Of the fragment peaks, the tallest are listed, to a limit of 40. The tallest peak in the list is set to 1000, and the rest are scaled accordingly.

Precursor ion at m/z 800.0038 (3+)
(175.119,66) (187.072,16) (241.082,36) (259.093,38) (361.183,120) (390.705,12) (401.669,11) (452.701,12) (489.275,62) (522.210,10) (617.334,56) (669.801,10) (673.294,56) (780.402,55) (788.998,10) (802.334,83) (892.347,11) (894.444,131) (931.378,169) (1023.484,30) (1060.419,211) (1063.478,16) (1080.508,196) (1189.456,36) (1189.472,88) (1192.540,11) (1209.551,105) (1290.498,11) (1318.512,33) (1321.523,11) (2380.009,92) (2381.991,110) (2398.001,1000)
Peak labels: y1 +R = 175.12, y3 +GE = 361.18, y4 +K = 489.28, y5 +Q = 617.33, y6 +Y = 780.40, y6++ = 390.71, y7 +N = 894.44, y8 +E = 1023.48, y9 +G = 1080.51, y10 +E = 1209.55, y11++ +E = 669.80, b5 = 673.29, b6 +E = 802.33, b6++ = 401.67, b7 +E = 931.38, b8 +E = 1060.42, b9 +E = 1189.46, b10 +E = 1318.51, y9-NH3 = 1063.48, prec = 2398.00, internal EG = 187.07, internal EE-H2O = 241.08, internal EE = 259.09
First choice: [Carbamidomethyl]-SQREDEEEEEGENYQKGER [moderate, 70%]; alternatively other [very low, 30%]
Neutral mass: 2396.990 Da

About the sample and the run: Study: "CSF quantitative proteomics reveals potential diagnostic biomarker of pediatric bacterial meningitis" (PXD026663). Sampled organism(s): Homo sapiens. CSF 50 ul, RapigestSF denaturation, DTT reduction, IAM alkylation, overnight trypsin digestion, desalting; nanoLC (EASY-nLC 1000) Q Exactive Plus, 120 min gradient, DDA HCD. The protease here was trypsin. The software merged each recognised isotope cluster into one peak at charge 1.